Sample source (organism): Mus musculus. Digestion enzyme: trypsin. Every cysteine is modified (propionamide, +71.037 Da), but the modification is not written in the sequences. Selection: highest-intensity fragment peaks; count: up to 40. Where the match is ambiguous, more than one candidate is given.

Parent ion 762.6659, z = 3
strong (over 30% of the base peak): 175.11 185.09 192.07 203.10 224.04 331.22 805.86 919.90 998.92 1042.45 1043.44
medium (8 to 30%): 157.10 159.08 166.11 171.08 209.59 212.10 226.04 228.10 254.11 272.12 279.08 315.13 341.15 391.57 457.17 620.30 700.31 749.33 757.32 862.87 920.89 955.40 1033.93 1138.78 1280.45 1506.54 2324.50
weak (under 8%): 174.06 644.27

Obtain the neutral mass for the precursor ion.
Result 2284.976 Da; calc: (m/z − 1.00728) × 3.

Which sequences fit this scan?
TTSSANNPNLMYQDECDRR
Reliability: 99%

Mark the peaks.
y12++	805.86
y17++	1042.45
a2	175.11
b2	203.10
y14++	919.90
y2	331.22
b2-H2O	185.09
y16++	998.92
y13++	862.87
b3-H2O	272.12
y15++	955.40
y2++	166.11
y17-NH3++	1033.93
internal SA	159.08
y11++	757.32
y5	749.33
y10++	700.31
internal NP	212.10
y4	620.30